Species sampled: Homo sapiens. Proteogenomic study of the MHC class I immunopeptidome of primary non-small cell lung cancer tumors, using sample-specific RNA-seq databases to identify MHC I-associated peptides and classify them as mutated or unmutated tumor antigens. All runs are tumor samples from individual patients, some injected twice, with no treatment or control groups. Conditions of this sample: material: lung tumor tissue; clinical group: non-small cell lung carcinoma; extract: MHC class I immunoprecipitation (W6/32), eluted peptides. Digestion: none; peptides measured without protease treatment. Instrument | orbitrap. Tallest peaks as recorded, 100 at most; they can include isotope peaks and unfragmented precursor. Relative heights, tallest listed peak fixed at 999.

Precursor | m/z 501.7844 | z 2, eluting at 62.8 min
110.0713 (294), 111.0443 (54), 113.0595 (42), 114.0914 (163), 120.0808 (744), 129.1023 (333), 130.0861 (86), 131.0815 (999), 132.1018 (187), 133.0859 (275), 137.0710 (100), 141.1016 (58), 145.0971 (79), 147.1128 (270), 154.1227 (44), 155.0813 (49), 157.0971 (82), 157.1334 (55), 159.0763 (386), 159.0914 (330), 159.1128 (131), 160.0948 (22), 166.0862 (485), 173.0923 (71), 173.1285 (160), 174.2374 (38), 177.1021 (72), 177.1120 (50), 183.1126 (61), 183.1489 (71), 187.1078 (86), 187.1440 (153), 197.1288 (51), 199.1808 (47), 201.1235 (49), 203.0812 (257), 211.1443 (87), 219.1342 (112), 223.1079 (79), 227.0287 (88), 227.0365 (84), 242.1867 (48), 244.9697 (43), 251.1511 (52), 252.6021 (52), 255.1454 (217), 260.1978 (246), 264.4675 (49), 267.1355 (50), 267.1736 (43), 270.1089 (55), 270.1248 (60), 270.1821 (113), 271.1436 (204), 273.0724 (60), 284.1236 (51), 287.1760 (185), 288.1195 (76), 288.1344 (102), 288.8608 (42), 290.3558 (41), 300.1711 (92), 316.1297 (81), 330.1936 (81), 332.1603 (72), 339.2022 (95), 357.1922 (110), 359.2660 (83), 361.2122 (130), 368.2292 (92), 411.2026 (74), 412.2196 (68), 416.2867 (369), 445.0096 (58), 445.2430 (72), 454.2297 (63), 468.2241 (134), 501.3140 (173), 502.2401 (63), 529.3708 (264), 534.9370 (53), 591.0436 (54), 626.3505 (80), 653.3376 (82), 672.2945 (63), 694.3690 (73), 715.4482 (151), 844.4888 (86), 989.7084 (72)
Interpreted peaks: 147.1128 is y1 +K | 260.1978 is y2 +L | 359.2660 is y3 +V | 416.2867 is y4 +G | 529.3708 is y5 +L | 715.4482 is y6 +W | 844.4888 is y7 +E | 159.0763 is b2 +SA | 288.1195 is b3 +E | 129.1023 is y1-H2O | 130.0861 is y1-NH3 | 242.1867 is y2-H2O | 270.1089 is b3-H2O | 131.0815 is a2 | 270.1821 is internal LGV | 357.1922 is internal WLG | 159.0914 is imm. W | 160.0948 is imm. W M+1
Proposed peptides: {"SAEWLGVLK": 0.99}
Modifications: none; Formula: C47H75N11O13; Precursor error: -0.3 ppm; Intensity explained: 35%; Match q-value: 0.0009; Protein's organism: Homo sapiens; Stretches of unproven order: S1-A2